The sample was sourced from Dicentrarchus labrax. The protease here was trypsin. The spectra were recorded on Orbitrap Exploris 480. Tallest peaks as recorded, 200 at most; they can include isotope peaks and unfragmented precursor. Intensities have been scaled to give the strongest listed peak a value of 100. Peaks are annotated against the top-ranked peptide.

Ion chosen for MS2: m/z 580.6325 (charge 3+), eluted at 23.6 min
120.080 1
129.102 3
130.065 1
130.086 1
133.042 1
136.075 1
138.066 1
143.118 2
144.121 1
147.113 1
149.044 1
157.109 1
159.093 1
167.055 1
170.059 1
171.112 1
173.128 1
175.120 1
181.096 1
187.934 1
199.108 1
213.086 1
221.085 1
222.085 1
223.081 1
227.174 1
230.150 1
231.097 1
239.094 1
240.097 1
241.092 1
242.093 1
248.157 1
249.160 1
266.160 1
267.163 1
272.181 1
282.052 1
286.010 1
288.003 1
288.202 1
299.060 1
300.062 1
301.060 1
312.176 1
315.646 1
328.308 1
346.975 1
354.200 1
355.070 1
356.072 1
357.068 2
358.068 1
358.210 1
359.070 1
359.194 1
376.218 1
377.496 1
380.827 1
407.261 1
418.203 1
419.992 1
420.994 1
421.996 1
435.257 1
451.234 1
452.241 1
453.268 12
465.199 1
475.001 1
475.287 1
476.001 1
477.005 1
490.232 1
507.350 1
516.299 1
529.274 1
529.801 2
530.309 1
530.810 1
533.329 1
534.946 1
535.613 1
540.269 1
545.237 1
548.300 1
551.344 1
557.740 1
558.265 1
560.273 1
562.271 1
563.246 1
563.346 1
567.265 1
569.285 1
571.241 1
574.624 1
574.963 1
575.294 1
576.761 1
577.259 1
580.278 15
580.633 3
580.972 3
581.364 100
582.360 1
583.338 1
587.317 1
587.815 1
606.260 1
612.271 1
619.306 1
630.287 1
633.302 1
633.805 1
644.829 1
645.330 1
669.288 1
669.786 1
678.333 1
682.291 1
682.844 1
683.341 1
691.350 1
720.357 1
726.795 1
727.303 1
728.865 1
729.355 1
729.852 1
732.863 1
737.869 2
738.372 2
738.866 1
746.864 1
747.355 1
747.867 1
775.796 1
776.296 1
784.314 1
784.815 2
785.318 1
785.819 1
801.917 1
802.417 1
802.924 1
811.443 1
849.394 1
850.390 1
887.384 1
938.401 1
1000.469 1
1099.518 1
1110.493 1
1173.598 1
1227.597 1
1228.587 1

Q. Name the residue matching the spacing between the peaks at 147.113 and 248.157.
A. The two peaks differ by 101.044; this matches threonine (T), residue mass 101.048.

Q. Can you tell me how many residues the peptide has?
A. 14 residues in total.

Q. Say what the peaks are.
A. 147.113 y1, 248.157 y2, 376.218 y3, 475.287 y4, 529.801 y9²⁺, 587.317 y10²⁺, 644.829 y11²⁺, 737.869 y12²⁺, 801.917 y13²⁺, 534.946 y13³⁺, 266.160 b2, 567.265 b4, 682.291 b5, 576.761 b9²⁺, 633.302 b10²⁺, 682.844 b11²⁺, 746.864 b12²⁺, 129.102 y1-H2O, 130.086 y1-NH3, 230.150 y2-H2O, 358.210 y3-H2O, 359.194 y3-NH3, 728.865 y12-H2O²⁺, 729.355 y12-NH3²⁺, 574.624 prec-H2O³⁺, 574.963 prec-NH3³⁺, 580.633 prec³⁺, 545.237 internal KWDN(deam), 159.093 Imm-W, 249.160 y2 iso1, 267.163 b2 iso1, 575.294 prec-NH3³⁺ iso1, 577.259 b9²⁺ iso1, 580.972 prec³⁺ iso1, 587.815 y10²⁺ iso1, 633.805 b10²⁺ iso1, 645.330 y11²⁺ iso1, 683.341 b11²⁺ iso1, 729.852 y12-NH3²⁺ iso1, 738.372 y12²⁺ iso1, 802.417 y13²⁺ iso1, 802.924 y13²⁺ iso2

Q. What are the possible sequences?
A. HKWDN(deam)DRAQIVQTK (0.98)